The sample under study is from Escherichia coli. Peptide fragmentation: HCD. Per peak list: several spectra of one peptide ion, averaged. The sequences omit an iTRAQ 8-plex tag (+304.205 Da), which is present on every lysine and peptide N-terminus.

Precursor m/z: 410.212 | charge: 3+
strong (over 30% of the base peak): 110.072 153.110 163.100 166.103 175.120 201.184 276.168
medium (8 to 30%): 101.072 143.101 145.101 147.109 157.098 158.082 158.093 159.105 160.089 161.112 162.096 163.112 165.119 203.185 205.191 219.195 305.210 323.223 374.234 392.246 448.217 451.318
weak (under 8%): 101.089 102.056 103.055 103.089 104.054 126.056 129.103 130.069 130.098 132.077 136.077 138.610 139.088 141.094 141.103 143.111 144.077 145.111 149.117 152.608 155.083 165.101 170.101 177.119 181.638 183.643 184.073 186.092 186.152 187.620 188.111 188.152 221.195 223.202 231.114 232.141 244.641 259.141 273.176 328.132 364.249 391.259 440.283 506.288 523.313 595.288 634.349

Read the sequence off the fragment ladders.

The precursor at m/z 410.212 with charge 3+ has a neutral mass of 1227.614 Da.

The y series goes from the C-terminus, and its starting value is water plus a proton (19.018):
y1 175.120: +156.102 = R
y2 276.168: +101.048 = T
y4 448.217: +172.049 = perhaps D + G (order unknown)
y5 595.288: +147.071 = F
Beyond the last y ion, up to the whole peptide (MH+): 633.33 = a gap of unknown composition

b series, read from the N-terminus, beginning at a proton (1.007):
b1 392.246: +391.239 = S with the terminal +304.21
b2 506.288: +114.042 = N
b3 634.349: +128.061 = Q

These singly charged ions give only part of the sequence: SNQF{172.049}TR.

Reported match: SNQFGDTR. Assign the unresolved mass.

172.049: GD, 172.048 by calculation
Whole peptide: calculated 1227.615 Da, measured 1227.614.

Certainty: almost certain, 99%
Ions assigned:
  101.072 immonium Q
  158.093 y1-17
  175.120 y1
  259.141 y2-17
  276.168 y2
  305.210 cleaved tag
  364.249 a1
  392.246 b1
  448.217 y4
  506.288 b2
  595.288 y5
  634.349 b3